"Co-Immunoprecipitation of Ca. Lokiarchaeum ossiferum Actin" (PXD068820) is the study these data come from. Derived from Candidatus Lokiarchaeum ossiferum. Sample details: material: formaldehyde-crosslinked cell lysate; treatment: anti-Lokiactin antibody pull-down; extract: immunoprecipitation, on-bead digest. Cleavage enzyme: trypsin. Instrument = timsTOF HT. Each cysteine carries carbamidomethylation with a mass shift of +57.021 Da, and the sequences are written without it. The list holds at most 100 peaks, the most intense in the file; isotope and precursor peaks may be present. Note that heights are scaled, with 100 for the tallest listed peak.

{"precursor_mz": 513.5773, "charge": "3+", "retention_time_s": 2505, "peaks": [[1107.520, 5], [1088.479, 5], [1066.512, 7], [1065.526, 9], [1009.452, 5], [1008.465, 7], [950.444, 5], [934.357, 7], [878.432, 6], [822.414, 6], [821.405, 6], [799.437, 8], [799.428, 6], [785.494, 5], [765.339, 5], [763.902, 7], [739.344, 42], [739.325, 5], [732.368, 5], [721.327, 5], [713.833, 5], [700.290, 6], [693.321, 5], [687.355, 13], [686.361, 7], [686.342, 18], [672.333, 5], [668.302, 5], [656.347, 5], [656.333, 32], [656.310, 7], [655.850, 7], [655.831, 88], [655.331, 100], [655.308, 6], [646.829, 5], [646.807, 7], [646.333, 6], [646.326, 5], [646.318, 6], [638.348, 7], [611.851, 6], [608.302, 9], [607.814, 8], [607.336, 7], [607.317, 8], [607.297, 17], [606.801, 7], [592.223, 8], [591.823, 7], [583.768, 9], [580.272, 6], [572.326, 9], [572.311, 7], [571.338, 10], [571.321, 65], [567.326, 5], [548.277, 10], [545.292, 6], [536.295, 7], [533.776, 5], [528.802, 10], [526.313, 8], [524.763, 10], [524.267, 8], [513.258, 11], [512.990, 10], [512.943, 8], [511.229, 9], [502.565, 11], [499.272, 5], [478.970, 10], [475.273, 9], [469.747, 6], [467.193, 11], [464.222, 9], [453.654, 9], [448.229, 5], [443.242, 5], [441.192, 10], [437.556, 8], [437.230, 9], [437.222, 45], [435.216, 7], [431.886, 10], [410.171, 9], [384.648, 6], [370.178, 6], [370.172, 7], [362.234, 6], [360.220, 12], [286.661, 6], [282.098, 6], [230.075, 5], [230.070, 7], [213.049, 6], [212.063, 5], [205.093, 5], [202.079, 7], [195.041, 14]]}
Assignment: DNPFEHLDPNGVGK
Match confidence: 0.99
PTMs: none | Molecular formula: C67H99N19O23 | Explained intensity: 44% | Bonds covered: 8 of 13 | Protein match: pyruvate, phosphate dikinase (NEF87_001511, A0ABY6HRP1) | Position in protein: 813-826
Fragment assignments: a2 202.079 | b2-H2O 212.063 | b2-NH3 213.049 | b2 230.075 | y4 360.220 | y12^3 437.222 | y12^3 iso1 437.556 | internal PFEH 511.229 | y10-H2O^2 524.267 | y10-NH3^2 524.763 | y6 571.321 | y6 iso1 572.326 | y11^2 606.801 | y12-H2O^2 646.326 | y12-NH3^2 646.807 | y12-H2O^2 iso1 646.829 | y12^2 655.331 | y12^2 iso1 655.831 | y12^2 iso2 656.333 | b12^2 668.302 | y7 686.342 | y8 799.428 | y10 1065.526